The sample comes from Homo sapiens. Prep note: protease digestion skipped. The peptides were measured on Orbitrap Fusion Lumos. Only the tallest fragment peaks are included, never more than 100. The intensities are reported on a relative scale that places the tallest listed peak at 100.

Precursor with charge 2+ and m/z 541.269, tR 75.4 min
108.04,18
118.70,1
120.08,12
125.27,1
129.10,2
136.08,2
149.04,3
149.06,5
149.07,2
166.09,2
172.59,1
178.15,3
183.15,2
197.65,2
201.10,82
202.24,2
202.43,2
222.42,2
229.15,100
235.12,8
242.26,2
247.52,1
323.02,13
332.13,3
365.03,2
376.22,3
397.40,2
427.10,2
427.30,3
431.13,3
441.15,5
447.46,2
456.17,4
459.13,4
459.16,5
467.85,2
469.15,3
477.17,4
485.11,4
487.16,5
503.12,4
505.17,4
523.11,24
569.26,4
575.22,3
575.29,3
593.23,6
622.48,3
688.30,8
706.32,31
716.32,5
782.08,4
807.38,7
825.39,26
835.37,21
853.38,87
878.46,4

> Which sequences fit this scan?
1) HPDQDLFPL [high]

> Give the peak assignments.
229.15: y2
376.22: y3
235.12: b2
593.23: b5
706.32: b6
853.38: b7
332.13: b3-H2O
575.22: b5-H2O
688.30: b6-H2O
835.37: b7-H2O
825.39: a7
456.17: internal PDQD
569.26: internal PDQDL
716.32: internal PDQDLF
120.08: immonium F

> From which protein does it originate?
Oxysterol-binding protein-related protein 5 (OSBPL5, Q9H0X9), residues 282 to 290.